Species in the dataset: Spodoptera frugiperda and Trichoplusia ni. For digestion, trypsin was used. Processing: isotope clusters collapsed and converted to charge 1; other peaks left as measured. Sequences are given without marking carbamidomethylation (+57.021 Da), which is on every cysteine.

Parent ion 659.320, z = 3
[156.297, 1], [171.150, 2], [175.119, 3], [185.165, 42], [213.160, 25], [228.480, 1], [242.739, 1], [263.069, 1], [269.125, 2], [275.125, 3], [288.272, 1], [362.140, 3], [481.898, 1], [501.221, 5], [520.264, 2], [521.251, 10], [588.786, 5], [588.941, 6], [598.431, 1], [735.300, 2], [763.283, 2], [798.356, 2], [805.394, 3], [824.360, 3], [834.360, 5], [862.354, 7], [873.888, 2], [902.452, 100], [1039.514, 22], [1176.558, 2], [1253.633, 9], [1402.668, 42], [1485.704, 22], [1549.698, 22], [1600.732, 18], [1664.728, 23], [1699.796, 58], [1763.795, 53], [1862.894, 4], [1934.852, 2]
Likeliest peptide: LVVDM[Oxidation]PEHHPGNLGGTMR
Confidence: 0.99
PTMs: oxidation on M5; Calculated mass: 1974.9404 Da; Protein's organism: Trichoplusia ni; Order not shown by the fragments: L1-V2, P6-E7, G11-L13, G14-M17
Labelled peaks:
m/z 175.119: y(1)
m/z 185.165: a(2)
m/z 213.160: b(2)
m/z 263.069: internal-DM[Oxidation]
m/z 269.125: internal-PGN
m/z 275.125: internal-HH
m/z 362.140: internal-VDM[Oxidation]
m/z 501.221: internal-PEHH
m/z 520.264: y(10)(2+)
m/z 521.251: y(5)
m/z 588.786: y(11)(2+)
m/z 805.394: y(8)
m/z 824.360: y(15)-NH3(2+)
m/z 873.888: y(16)-NH3(2+)
m/z 902.452: y(9)
m/z 1039.514: y(10)
m/z 1176.558: y(11)
m/z 1402.668: y(13)
m/z 1485.704: y(14)-CH4SO
m/z 1549.698: y(14)
m/z 1600.732: y(15)-CH4SO
m/z 1664.728: y(15)
m/z 1699.796: y(16)-CH4SO
m/z 1763.795: y(16)